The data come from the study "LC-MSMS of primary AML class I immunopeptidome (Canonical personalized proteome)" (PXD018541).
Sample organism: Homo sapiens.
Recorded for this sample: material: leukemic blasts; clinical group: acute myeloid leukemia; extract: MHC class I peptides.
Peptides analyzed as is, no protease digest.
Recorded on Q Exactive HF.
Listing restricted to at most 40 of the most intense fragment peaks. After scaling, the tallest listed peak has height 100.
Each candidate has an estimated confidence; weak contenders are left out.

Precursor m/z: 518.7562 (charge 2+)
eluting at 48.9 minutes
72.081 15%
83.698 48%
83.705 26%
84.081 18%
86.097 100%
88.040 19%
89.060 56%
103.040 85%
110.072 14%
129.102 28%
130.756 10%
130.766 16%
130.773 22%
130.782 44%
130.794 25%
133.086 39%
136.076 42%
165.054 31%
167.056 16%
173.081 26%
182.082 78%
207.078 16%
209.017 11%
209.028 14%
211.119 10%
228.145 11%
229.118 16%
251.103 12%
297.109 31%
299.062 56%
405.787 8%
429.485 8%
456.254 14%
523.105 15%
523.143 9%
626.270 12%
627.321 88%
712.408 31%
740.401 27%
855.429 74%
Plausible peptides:
- ARIDGNLDY (confidence 99%)
Formula: C44H69N13O16
Bonds covered: 5 of 8
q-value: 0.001
From protein: RNA polymerase-associated protein CTR9 homolog (CTR9, Q6PD62)
Order not fixed by the main ion series: A1-R2, I3-D4, G5-N6
Explained peaks: L/I immonium 86.097, D immonium 88.040, Y immonium 136.076, y1 182.082, b2-NH3 211.119, b2 228.145, y2 297.109, b4 456.254, b6 627.321, a7 712.408, b7 740.401, b8 855.429